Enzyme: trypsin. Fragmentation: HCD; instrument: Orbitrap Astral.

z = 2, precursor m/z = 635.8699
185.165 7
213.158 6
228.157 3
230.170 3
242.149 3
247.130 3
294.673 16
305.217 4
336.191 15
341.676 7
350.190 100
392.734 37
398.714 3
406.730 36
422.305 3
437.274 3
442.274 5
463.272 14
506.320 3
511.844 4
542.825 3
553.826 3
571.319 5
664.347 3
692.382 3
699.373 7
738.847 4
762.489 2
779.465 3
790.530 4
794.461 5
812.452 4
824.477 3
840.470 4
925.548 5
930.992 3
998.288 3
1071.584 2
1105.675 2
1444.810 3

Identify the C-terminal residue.
Residue: aspartate (D).

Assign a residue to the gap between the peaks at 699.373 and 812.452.
Spacing 113.079 -> leucine or isoleucine (L/I), residue mass 113.084.

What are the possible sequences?
[+304.2071]-HEQILVLD
How sure: secure, 99%
Next best: none in contention

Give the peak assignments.
247.130 = y2, 442.274 = b1, 571.319 = b2, 699.373 = b3, 812.452 = b4, 406.730 = b4(2+), 925.548 = b5, 463.272 = b5(2+), 794.461 = b4-H2O, 305.217 = tag ion

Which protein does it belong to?
Vesicle-associated membrane protein-associated protein A (VAPA, Q9P0L0), residues 11 to 18.